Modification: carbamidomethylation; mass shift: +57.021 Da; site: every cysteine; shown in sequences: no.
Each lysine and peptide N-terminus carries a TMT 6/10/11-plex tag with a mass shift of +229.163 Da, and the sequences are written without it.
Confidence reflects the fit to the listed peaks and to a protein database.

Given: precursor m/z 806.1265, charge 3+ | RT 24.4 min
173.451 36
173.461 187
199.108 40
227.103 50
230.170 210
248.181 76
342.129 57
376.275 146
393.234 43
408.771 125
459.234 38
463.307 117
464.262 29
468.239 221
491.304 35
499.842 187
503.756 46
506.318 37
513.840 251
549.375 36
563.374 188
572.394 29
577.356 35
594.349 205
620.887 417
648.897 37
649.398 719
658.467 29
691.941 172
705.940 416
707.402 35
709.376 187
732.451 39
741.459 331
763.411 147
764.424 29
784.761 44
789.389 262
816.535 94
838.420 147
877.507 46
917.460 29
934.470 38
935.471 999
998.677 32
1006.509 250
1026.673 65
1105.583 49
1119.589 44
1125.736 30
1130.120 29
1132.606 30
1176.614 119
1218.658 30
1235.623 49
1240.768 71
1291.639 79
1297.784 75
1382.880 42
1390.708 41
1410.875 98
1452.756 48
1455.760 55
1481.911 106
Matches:
1) AKGTPIVDGLAPEDMSK (high)
Mods: only the fixed ones
Monoisotopic mass: 2415.3652 Da
Matched intensity: 77%
Backbone bonds with an ion: 13 of 16
Protein: Dynein regulatory complex subunit 4 (GAS8, O95995)
Protein positions: 12-28
Measured neutral mass: 2415.358 Da
Fragment matches:
173.451 36 none
173.461 187 none
199.108 40 int(TP)
227.103 50 int(PE)
230.170 210 tag ion
248.181 76 none
342.129 57 int(PED)
376.275 146 y1
393.234 43 none
408.771 125 b4 2+
459.234 38 y6-H2O 2+
463.307 117 y2
464.262 29 none
468.239 221 y6 2+
491.304 35 none
499.842 187 none
503.756 46 y7 2+
506.318 37 none
513.840 251 b6 2+
549.375 36 none
563.374 188 b7 2+
572.394 29 none
577.356 35 none
594.349 205 y3
620.887 417 b8 2+
648.897 37 none
649.398 719 b9 2+
658.467 29 b2
691.941 172 none
705.940 416 b10 2+
707.402 35 none
709.376 187 y4
732.451 39 b11-H2O 2+
741.459 331 b11 2+
763.411 147 none
764.424 29 none
784.761 44 none
789.389 262 none
816.535 94 b4
838.420 147 y5
877.507 46 none
917.460 29 y6-H2O
934.470 38 none
935.471 999 y6
998.677 32 a6
1006.509 250 y7
1026.673 65 b6
1105.583 49 none
1119.589 44 y8
1125.736 30 b7
1130.120 29 none
1132.606 30 none
1176.614 119 y9
1218.658 30 none
1235.623 49 none
1240.768 71 b8
1291.639 79 y10
1297.784 75 b9
1382.880 42 a10
1390.708 41 y11
1410.875 98 b10
1452.756 48 none
1455.760 55 none
1481.911 106 b11

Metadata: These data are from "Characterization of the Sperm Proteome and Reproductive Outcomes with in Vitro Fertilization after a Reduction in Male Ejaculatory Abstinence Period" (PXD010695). Sample origin: Homo sapiens. Sample details: material: sperm from semen; clinical group: normal. The enzyme used for digestion was trypsin. Peptides were fragmented with HCD and the spectra were recorded on Orbitrap Fusion.